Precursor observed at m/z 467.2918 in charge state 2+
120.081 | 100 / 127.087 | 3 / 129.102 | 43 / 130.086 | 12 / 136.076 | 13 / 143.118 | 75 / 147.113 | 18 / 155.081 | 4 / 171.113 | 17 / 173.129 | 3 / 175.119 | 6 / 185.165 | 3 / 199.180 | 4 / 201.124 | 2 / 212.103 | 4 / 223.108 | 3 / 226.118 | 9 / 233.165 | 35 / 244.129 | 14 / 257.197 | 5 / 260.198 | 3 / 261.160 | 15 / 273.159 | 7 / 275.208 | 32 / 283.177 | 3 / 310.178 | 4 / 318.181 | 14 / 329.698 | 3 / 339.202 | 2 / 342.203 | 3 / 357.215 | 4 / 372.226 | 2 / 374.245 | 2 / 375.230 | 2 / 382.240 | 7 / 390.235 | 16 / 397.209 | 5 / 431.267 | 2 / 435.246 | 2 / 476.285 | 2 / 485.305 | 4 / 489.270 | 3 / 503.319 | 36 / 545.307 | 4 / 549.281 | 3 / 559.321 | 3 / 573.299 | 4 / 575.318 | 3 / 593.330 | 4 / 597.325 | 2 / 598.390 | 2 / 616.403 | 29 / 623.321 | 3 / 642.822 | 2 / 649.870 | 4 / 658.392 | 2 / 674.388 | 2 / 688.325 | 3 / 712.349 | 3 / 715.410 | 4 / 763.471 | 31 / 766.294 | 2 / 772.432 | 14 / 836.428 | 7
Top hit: GLFIIDKK [0.99]
Formula: C45H76N10O11
Precursor mass error: -0.5 ppm
Backbone bonds with an ion: 6 of 7
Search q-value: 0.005
Measured neutral mass: 932.569 Da
Matched peaks: imm(F) (120.081) | a2 (143.118) | y1-H2O (129.102) | y4 (503.319) | internal LF-CO (233.165) | y2 (275.208) | y6 (763.471) | y5 (616.403) | y1 (147.113) | b2 (171.113) | y3 (390.235) | internal LF (261.160) | b3 (318.181) | internal DK (244.129) | y1-NH3 (130.086) | y6 2+ (382.240) | y2-H2O (257.197) | internal IDK (357.215) | y4-H2O (485.305) | internal FIID (489.270) | internal IID (342.203) | y3-H2O (372.226) | y5-H2O (598.390) | b4 (431.267) | internal LFI (374.245)

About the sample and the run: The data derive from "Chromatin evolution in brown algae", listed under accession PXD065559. The study surveys histone post-translational modifications across brown algae and an outgroup to trace chromatin evolution. Histones from fertile gametophytes of several species were profiled by mass spectrometry to identify modifications, alongside ChIP-seq and RNA-seq. Proteins were cut into peptides with trypsin. Fragmentation | HCD.